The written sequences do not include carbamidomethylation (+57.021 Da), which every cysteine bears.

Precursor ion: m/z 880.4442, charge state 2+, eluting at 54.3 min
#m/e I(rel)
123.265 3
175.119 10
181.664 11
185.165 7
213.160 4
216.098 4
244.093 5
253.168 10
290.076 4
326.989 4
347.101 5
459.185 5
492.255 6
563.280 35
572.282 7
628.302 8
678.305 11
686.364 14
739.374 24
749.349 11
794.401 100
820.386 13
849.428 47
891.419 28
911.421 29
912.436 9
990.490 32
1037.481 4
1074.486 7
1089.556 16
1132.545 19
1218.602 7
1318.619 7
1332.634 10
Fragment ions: 175.119 = y_1, 563.280 = y_5, 678.305 = y_6, 749.349 = y_7, 820.386 = y_8, 891.419 = y_9, 990.490 = y_10, 1089.556 = y_11, 1218.602 = y_12, 1332.634 = y_13, 213.160 = b_2, 185.165 = a_2, 459.185 = SQNE internal
Best hit: LVSQNEVVAAAN[Deamidated]AESTR (prob. 99%)
Modifications: deamidation on N12
Molecular formula: C72H122N22O29
Calculated mass: 1758.8748 Da
Precursor error: -0.5 ppm
Intensity explained: 37%
Bond coverage: 11 of 16
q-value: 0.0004
Taxon: Mycobacterium tuberculosis
Order taken from the database: L1-V2, S3-Q4, A13-T16

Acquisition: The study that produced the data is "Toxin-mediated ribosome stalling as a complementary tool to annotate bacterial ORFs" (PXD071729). The sample material stems from Mycobacterium tuberculosis H37Rv. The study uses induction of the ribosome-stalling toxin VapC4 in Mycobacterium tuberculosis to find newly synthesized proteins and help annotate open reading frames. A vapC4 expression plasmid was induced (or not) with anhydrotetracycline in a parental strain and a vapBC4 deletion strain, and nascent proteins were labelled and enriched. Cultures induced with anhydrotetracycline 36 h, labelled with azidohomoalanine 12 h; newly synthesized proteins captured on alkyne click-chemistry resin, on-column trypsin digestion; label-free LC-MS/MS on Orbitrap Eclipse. The digest was prepared with trypsin. The spectra were recorded on Orbitrap Eclipse.